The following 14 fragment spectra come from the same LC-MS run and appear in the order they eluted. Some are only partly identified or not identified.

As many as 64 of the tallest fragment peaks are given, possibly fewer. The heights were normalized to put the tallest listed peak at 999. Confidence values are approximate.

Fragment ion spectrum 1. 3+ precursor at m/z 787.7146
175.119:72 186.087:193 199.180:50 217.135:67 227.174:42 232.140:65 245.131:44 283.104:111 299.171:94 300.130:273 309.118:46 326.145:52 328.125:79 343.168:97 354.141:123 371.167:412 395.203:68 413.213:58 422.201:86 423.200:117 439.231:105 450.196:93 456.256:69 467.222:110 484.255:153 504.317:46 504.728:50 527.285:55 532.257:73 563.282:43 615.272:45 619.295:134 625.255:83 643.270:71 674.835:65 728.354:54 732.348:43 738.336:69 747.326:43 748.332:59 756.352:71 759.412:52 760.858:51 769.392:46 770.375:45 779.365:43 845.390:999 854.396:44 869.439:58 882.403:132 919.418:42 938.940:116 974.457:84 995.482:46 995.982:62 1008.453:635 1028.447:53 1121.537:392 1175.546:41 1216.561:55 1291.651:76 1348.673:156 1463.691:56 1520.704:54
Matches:
1) ANNAIIGGEGN(+0.98)GGIIYPESHYGR selected as M+1 - 90%
Peak labels: 845.390 (y7) | 1008.453 (y8) | 371.167 (b4) | 1121.537 (y9) | 300.130 (b3) | 186.087 (b2) | 1348.673 (y12) | 484.255 (b5) | 619.295 (y5) | 882.403 (y17^2) | 354.141 (b4-NH3) | 423.200 (y7^2) | 938.940 (y18^2) | 283.104 (b3-NH3) | 467.222 (b5-NH3) | 299.171 (int NAI) | 974.457 (b20-H2O^2) | 1291.651 (y11) | 532.257 (y4) | 175.119 (y1) | 456.256 (a5) | 395.203 (y3) | 674.835 (y12^2) | 232.140 (y2) | 995.982 (y19^2 isotope) | 748.332 (y6) | 413.213 (int NNAI) | 1463.691 (y13) | 1520.704 (y14) | 760.858 (y14^2) | 504.728 (y8^2) | 199.180 (int II-CO) | 995.482 (y19^2) | 732.348 (y13^2) | 227.174 (int II)

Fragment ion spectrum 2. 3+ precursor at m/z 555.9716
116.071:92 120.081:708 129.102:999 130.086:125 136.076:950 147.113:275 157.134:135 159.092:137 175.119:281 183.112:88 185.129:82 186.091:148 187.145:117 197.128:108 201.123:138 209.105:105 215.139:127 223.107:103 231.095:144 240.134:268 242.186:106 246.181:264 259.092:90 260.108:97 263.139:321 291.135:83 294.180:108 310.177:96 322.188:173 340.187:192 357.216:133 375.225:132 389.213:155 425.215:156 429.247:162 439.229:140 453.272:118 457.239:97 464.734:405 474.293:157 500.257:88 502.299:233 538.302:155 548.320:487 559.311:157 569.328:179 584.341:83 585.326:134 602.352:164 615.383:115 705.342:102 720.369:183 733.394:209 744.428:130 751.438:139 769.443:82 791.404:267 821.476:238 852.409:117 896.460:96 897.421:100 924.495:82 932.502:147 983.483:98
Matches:
1) KTPLELSYMQVEKV selected as M+1 - 99%
Peak labels: 136.076 (imm Y) | 246.181 (y2) | 733.394 (y6) | 340.187 (int PLE) | 569.328 (b5) | 602.352 (y5) | 474.293 (y4) | 932.502 (b8) | 751.438 (b7-H2O) | 585.326 (y5-NH3) | 357.216 (y3-H2O) | 375.225 (y3) | 453.272 (int PLEL) | 983.483 (y8) | 896.460 (y7) | 310.177 (b3-NH3) | 584.341 (y5-H2O) | 769.443 (b7)

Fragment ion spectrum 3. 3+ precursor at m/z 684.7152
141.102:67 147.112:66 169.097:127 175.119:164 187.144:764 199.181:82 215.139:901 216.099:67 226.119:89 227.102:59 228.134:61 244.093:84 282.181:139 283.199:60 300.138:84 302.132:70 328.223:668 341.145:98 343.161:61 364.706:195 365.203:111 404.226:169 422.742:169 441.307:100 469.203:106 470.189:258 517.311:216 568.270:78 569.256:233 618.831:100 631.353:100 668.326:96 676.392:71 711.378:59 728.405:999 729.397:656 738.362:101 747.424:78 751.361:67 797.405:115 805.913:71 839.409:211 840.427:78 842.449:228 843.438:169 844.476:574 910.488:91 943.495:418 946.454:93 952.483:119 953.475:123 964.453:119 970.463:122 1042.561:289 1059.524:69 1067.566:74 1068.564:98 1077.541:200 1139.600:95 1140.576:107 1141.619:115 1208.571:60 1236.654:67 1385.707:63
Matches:
1) TLLLPQN(+0.98)EVVTNPNLTQR selected as M+1 - 80%
2) TLLLPQ(+0.98)NEVVTNPNLTQR selected as M+1 - 5%
Peak labels (best match): 728.405 (y6) | 215.139 (b2) | 187.144 (a2) | 328.223 (b3) | 943.495 (y8) | 1042.561 (y9) | 470.189 (int PQN(+0.98)E) | 569.256 (int PQN(+0.98)EV) | 842.449 (y7) | 517.311 (y4) | 364.706 (y6^2) | 404.226 (y3) | 175.119 (y1) | 797.405 (y14-NH3^2) | 631.353 (y5) | 441.307 (b4) | 341.145 (int PQN(+0.98)) | 668.326 (int PQN(+0.98)EVV) | 910.488 (b8) | 226.119 (int PQ) | 244.093 (int QN(+0.98)) | 805.913 (y14^2) | 216.099 (int TN) | 1385.707 (y12) | 228.134 (int NL) | 711.378 (y6-NH3)

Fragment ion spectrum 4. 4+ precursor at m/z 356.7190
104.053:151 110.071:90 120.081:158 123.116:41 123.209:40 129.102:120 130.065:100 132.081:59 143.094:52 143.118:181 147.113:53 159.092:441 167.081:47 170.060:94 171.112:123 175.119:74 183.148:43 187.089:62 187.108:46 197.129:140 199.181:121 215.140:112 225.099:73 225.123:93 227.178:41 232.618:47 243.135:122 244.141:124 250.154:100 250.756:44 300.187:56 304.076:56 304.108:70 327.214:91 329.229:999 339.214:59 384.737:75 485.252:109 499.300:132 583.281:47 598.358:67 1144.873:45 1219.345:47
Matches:
1) ELLLWGLVSHKK selected as M+1 - 85%
Peak labels: 159.092 (imm W) | 499.300 (y4) | 243.135 (b2) | 129.102 (y1-H2O) | 215.140 (a2) | 250.154 (y4^2) | 225.123 (b2-H2O) | 110.071 (imm H) | 384.737 (y7^2) | 598.358 (y5) | 147.113 (y1)

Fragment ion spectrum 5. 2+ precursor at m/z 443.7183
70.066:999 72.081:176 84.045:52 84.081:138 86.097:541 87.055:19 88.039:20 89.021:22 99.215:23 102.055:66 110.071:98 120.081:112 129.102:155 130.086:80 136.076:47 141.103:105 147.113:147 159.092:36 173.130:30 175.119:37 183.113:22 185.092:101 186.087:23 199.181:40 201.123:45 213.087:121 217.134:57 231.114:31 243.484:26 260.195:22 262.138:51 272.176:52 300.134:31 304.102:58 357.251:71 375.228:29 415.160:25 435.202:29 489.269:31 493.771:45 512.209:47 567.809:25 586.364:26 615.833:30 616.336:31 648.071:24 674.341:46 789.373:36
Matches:
1) PDNANLDK - 99%
Peak labels: 70.066 (imm P) | 86.097 (imm L/I) | 129.102 (y1-H2O) | 147.113 (y1) | 84.081 (imm K-NH3) | 213.087 (b2) | 185.092 (a2) | 130.086 (y1-NH3) | 262.138 (y2) | 512.209 (b5) | 674.341 (y6) | 789.373 (y7) | 489.269 (y4) | 435.202 (p-NH3^2) | 375.228 (y3) | 415.160 (int DNAN) | 186.087 (int NA) | 88.039 (imm D) | 87.055 (imm N)

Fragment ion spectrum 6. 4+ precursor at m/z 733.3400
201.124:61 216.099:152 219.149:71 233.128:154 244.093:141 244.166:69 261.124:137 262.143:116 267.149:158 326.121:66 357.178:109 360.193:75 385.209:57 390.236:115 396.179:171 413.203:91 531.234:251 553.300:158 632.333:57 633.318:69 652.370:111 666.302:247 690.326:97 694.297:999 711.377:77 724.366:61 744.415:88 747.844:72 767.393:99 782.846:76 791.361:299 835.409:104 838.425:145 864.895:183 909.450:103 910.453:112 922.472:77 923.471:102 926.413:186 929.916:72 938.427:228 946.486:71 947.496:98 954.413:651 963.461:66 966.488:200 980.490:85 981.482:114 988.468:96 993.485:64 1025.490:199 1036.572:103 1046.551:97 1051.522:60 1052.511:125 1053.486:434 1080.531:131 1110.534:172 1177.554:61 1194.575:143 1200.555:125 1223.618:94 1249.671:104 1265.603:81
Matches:
1) RGEMGYPYVFFSDNANNGAADVYKDK selected as M+2 - 99%
Peak labels: 694.297 (b6) | 954.413 (b8) | 1053.486 (b9) | 791.361 (b7) | 531.234 (b5) | 666.302 (a6) | 938.427 (y17^2) | 966.488 (y9) | 1025.490 (a9) | 926.413 (a8) | 864.895 (y16^2) | 396.179 (b7^2) | 553.300 (y4) | 233.128 (int YP-CO) | 838.425 (y7) | 1194.575 (y11) | 261.124 (int YP) | 1080.531 (y10) | 1200.555 (b10) | 262.143 (y2) | 390.236 (y3) | 910.453 (y8 isotope) | 652.370 (y5) | 357.178 (int AADV) | 909.450 (y8) | 767.393 (y6) | 690.326 (y13^2) | 1265.603 (y12) | 782.846 (y15-NH3^2) | 360.193 (int PYV) | 929.916 (y17-NH3^2) | 747.844 (y14^2) | 633.318 (y12^2) | 1177.554 (y11-NH3)

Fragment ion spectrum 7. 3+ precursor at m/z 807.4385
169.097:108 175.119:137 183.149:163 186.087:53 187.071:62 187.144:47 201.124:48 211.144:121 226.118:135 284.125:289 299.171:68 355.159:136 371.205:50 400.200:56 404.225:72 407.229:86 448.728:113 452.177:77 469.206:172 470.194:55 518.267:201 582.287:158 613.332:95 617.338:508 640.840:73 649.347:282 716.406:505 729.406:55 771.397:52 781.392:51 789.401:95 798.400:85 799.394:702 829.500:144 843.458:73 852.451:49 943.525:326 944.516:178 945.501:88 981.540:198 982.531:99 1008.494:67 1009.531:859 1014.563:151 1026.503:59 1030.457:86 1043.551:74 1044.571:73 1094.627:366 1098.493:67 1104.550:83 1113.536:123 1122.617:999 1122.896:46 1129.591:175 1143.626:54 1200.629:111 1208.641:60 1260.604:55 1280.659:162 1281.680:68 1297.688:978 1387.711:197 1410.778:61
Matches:
1) RVDLEGEPIIPADANLVVNTQR selected as M+1 - 99%
Peak labels: 1122.617 (b10) | 1297.688 (y12) | 1009.531 (b9) | 799.394 (b7) | 617.338 (y5) | 716.406 (y6) | 1094.627 (a10) | 943.525 (y8) | 284.125 (int GEP) | 649.347 (y12^2) | 518.267 (y4) | 981.540 (a9) | 1387.711 (b13-H2O) | 1129.591 (y10) | 469.206 (int PADAN) | 183.149 (int PI-CO) | 1280.659 (y12-NH3) | 582.287 (int PADANL) | 1014.563 (y9) | 829.500 (y7) | 175.119 (y1) | 355.159 (int PADA) | 211.144 (int PI) | 448.728 (b8^2) | 1200.629 (y11) | 169.097 (int PA) | 613.332 (b5) | 640.840 (y12-NH3^2) | 843.458 (b16-H2O^2) | 404.225 (y3) | 299.171 (int ANL) | 187.071 (int EG) | 1410.778 (y13) | 400.200 (b7^2) | 186.087 (int AN) | 771.397 (a7) | 781.392 (b7-H2O) | 371.205 (b3) | 852.451 (b16^2)

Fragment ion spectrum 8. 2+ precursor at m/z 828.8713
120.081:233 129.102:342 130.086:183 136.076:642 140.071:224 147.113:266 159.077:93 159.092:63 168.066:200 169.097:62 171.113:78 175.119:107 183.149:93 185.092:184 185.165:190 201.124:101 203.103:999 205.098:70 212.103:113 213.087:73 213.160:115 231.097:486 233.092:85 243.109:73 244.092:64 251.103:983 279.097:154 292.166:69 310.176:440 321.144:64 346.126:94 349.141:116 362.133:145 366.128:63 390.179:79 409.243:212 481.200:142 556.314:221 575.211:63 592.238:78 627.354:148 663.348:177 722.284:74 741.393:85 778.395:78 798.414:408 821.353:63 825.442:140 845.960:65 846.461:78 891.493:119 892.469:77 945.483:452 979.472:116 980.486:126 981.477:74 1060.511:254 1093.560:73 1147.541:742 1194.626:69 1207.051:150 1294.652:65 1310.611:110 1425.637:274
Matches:
1) TEN(+0.98)YSDFGNAFVYK selected as M+1 - 90%
Peak labels: 203.103 (a2) | 251.103 (int YS) | 1147.541 (y10) | 136.076 (imm Y) | 231.097 (b2) | 945.483 (y8) | 310.176 (y2) | 798.414 (y7) | 129.102 (y1-H2O) | 1425.637 (y12) | 147.113 (y1) | 1060.511 (y9) | 120.081 (imm F) | 556.314 (y4) | 409.243 (y3) | 130.086 (y1-NH3) | 279.097 (int N(+0.98)Y) | 627.354 (y5) | 1310.611 (y11) | 346.126 (b3) | 233.092 (int YS-H2O) | 741.393 (y6) | 390.179 (int FGNA) | 213.087 (b2-H2O) | 243.109 (int GNA) | 205.098 (int FG) | 292.166 (y2-H2O) | 366.128 (int N(+0.98)YS)

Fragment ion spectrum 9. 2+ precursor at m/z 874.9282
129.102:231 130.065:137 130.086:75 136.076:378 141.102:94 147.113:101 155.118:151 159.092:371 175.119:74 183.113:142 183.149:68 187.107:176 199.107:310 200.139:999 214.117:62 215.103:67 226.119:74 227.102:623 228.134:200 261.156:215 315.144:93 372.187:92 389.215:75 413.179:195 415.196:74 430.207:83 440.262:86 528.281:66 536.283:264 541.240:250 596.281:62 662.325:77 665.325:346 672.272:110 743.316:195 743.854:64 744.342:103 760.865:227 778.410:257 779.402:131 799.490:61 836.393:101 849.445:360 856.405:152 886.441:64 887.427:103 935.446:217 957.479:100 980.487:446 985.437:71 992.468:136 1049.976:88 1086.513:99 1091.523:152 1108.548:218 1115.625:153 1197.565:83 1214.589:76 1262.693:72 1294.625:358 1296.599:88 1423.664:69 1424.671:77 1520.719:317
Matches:
1) NIPEWQMAIEFQNK selected as M+1 - 99%
Peak labels: 200.139 (a2) | 227.102 (int PE) | 980.487 (y8) | 159.092 (imm W) | 849.445 (y7) | 1294.625 (y10) | 665.325 (y5) | 1520.719 (y12) | 199.107 (int PE-CO) | 536.283 (y4) | 778.410 (y6) | 541.240 (int PEWQ) | 129.102 (y1-H2O) | 760.865 (y12^2) | 1108.548 (y9) | 261.156 (y2) | 228.134 (b2) | 413.179 (int PEW) | 743.316 (int PEWQMA) | 1091.523 (y9-NH3) | 147.113 (y1) | 315.144 (int WQ) | 372.187 (y3-NH3) | 1424.671 (y11 isotope) | 130.086 (y1-NH3) | 389.215 (y3) | 1423.664 (y11)

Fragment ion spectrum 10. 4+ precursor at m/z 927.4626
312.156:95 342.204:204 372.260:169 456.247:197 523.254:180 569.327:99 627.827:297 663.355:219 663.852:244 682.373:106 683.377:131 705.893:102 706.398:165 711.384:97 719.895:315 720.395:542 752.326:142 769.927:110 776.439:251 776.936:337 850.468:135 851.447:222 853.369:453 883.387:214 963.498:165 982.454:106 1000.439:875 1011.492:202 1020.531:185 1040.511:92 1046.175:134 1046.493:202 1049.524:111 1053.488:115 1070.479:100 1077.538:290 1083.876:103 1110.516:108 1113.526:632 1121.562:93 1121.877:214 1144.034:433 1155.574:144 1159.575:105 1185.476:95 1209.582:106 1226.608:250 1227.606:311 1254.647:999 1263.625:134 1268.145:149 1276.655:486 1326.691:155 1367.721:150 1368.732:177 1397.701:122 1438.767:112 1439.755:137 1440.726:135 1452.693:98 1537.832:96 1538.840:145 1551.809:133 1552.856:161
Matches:
1) DLININIDHSQMGVGGDNSWGLLPHDEYQIKPK selected as M+3 - 85%
Peak labels: 1254.647 (y10) | 627.827 (y10^2) | 1077.538 (y19^2) | 342.204 (b3) | 1011.492 (y17-H2O^2) | 456.247 (b4) | 1020.531 (y8) | 1368.732 (y11 isotope) | 372.260 (y3) | 1367.721 (y11) | 1538.840 (y13 isotope) | 1155.574 (y21^2) | 1263.625 (b11) | 683.377 (b6) | 982.454 (b19-NH3^2) | 569.327 (b5) | 1537.832 (y13) | 1121.562 (y30^3) | 1040.511 (y18-NH3^2)

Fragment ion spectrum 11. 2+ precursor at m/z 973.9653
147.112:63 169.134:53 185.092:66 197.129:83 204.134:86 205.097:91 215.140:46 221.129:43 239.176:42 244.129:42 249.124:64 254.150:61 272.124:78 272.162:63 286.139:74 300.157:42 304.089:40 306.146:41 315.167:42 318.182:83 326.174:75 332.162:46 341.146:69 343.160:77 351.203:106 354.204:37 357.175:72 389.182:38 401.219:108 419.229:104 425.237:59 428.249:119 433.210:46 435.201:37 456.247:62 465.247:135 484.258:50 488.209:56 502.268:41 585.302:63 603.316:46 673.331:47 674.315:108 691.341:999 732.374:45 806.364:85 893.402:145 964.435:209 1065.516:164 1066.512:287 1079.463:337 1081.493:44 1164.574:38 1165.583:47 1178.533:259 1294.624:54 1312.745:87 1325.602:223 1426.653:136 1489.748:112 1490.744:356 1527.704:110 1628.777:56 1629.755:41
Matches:
1) FGITTTFVDASDPENFGK selected as M+1 - 99%
Peak labels: 691.341 (y6) | 1079.463 (y10) | 1178.533 (y11) | 1325.602 (y12) | 964.435 (y9) | 893.402 (y8) | 1426.653 (y13) | 465.247 (y4) | 1527.704 (y14) | 674.315 (y6-NH3) | 401.219 (b4-H2O) | 351.203 (y3) | 419.229 (b4) | 205.097 (b2) | 204.134 (y2) | 806.364 (y7) | 197.129 (int IT-H2O) | 318.182 (b3) | 286.139 (int VDA) | 341.146 (int PEN) | 249.124 (int TF) | 147.112 (y1) | 272.162 (int GIT) | 254.150 (int GIT-H2O) | 673.331 (y6-H2O) | 603.316 (b6-H2O) | 433.210 (int FVDA) | 215.140 (int IT) | 221.129 (int TF-CO) | 502.268 (b5-H2O)

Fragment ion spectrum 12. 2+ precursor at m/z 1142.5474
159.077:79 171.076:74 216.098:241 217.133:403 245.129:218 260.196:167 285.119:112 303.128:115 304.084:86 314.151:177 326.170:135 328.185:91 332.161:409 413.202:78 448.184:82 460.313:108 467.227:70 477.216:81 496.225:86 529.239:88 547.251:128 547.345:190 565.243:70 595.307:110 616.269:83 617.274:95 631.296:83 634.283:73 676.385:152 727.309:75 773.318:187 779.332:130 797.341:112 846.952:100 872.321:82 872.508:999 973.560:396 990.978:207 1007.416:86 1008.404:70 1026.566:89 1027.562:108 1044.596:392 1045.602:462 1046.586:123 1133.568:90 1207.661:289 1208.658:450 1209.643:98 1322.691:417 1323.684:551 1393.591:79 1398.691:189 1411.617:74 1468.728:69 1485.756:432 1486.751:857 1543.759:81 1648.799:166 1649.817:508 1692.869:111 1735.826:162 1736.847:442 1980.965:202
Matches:
1) SGASPFSYYDYATPVESSILK selected as M+2 - 99%
Peak labels: 872.508 (y8) | 1486.751 (y13 isotope) | 1323.684 (y12 isotope) | 1045.602 (y10 isotope) | 1208.658 (y11 isotope) | 1485.756 (y13) | 1322.691 (y12) | 332.161 (int SPF) | 217.133 (int PF-CO) | 973.560 (y9) | 1044.596 (y10) | 1207.661 (y11) | 216.098 (b3) | 245.129 (int PF) | 547.345 (y5) | 773.318 (int PFSYYD) | 314.151 (int SPF-H2O) | 260.196 (y2) | 1648.799 (y14) | 1735.826 (y15) | 676.385 (y6) | 326.170 (int PVE) | 779.332 (b8-H2O) | 547.251 (b6) | 303.128 (b4) | 797.341 (b8) | 285.119 (b4-H2O) | 460.313 (y4) | 1027.562 (y10-NH3) | 617.274 (b7-H2O isotope) | 1026.566 (y10-H2O) | 529.239 (b6-H2O) | 616.269 (b7-H2O) | 159.077 (int AS) | 413.202 (int PVES) | 634.283 (b7) | 1468.728 (y13-NH3)

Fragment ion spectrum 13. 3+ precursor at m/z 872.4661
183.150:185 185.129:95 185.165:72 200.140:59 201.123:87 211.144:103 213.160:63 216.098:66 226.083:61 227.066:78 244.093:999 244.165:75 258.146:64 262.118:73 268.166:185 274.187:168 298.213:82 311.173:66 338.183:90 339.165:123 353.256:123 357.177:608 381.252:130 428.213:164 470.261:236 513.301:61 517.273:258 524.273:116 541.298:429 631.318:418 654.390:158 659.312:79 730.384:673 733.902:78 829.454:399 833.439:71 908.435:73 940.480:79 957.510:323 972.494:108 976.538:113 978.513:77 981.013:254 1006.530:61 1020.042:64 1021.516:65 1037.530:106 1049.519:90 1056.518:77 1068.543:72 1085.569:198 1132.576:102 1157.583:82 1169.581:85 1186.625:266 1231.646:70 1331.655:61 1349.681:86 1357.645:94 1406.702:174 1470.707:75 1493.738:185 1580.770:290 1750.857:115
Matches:
1) DQIIALPIGISSGYTQQVVNGGEVR selected as M+1 - 99%
Peak labels: 244.093 (b2) | 730.384 (y7) | 357.177 (b3) | 541.298 (b5) | 631.318 (y6) | 829.454 (y8) | 957.510 (y9) | 1580.770 (y15) | 1186.625 (y11) | 517.273 (y5) | 981.013 (y19^2) | 470.261 (b4) | 1085.569 (y10) | 1493.738 (y14) | 268.166 (int PIG) | 183.150 (int LP-CO) | 1406.702 (y13) | 274.187 (y2) | 654.390 (b6) | 381.252 (int LPIG) | 339.165 (b3-H2O) | 524.273 (b5-NH3) | 1750.857 (y17) | 972.494 (y19-NH3^2) | 211.144 (int LP) | 185.129 (int IA) | 201.123 (int IS) | 1349.681 (y12) | 1169.581 (y11-NH3) | 298.213 (int IIA) | 940.480 (y9-NH3) | 227.066 (b2-NH3) | 1068.543 (y10-NH3) | 216.098 (a2) | 258.146 (int GIS) | 226.083 (b2-H2O) | 513.301 (a5)

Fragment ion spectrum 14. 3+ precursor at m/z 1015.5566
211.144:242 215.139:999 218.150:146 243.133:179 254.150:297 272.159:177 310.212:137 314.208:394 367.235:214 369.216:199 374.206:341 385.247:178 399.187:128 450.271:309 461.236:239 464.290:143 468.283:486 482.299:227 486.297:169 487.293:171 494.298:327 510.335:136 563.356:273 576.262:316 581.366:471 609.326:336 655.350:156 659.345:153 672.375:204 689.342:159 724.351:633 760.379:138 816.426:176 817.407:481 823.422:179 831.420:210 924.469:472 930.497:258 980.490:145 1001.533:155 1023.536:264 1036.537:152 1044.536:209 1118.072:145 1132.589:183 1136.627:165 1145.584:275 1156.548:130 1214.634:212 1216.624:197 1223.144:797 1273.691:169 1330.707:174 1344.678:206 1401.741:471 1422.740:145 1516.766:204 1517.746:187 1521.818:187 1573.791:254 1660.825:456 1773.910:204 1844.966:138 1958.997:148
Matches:
1) TLVATLPLYLNALSGNGAHLVTVN(+0.98)DYLAK selected as M+2 - 90%
Peak labels: 215.139 (b2) | 724.351 (y6) | 468.283 (b5-H2O) | 924.469 (y8) | 581.366 (b6-H2O) | 1401.741 (y13) | 314.208 (b3) | 374.206 (int PLY) | 609.326 (y5) | 494.298 (y4) | 254.150 (int VAT-H2O) | 1023.536 (y9) | 367.235 (b4-H2O) | 672.375 (int PLYLNA) | 823.422 (y7) | 385.247 (b4) | 272.159 (int VAT) | 487.293 (int LPLY) | 486.297 (b5) | 1273.691 (y11) | 1136.627 (y10) | 218.150 (y2)

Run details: The analysed material came from Maribacter sp. MAR_2009_72. Recorded for this sample: strain: MAR_2009_72 (DSM 29384); material: cells; medium: HaHa_100V with 0.3 g/L casamino acids; treatment: galactose; dose: 2 g/L; time: harvest at OD600 0.25. Digestion of the proteins employed trypsin. Acquisition details: instrument Q Exactive HF, fragmentation HCD.